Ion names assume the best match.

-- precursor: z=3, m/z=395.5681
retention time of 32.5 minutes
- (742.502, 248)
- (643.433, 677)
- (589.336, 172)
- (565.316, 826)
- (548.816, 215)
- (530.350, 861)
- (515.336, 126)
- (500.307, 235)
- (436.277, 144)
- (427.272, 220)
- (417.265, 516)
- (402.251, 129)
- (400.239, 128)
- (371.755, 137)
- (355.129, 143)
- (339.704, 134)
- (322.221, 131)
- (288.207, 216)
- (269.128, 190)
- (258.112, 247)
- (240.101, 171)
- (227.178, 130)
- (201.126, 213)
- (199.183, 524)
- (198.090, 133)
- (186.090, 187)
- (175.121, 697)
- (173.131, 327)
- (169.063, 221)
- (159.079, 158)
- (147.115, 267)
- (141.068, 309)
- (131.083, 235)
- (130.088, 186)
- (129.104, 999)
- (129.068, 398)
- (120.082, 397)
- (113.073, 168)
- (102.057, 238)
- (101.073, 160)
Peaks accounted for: 147.115 = y1, 417.265 = y3, 530.350 = y4, 643.433 = y5, 322.221 = y5++, 742.502 = y6, 371.755 = y6++, 436.277 = y7++, 500.307 = y9++, 186.090 = b2, 129.104 = y1-H2O, 130.088 = y1-NH3, 400.239 = y3-NH3, 427.272 = y7-H2O++, 548.816 = y10-NH3++, 169.063 = b2-NH3, 240.101 = internal GAE-H2O, 258.112 = internal GAE, 102.057 = imm. E
Possible peptides:
1. ANGAEVLINRK, 0.99
Formula: C50H89N17O16
Calculated monoisotopic mass: 1183.6673 Da
Error: +12.8 ppm
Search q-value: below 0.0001

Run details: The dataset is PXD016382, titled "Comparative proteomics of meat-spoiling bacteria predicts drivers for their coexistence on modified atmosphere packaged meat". Conditions of this sample: material: bacterial cells; medium: meat simulation medium; time: exponential growth phase. Protease used: trypsin. Instrument: Q Exactive HF-X (fragmentation by HCD).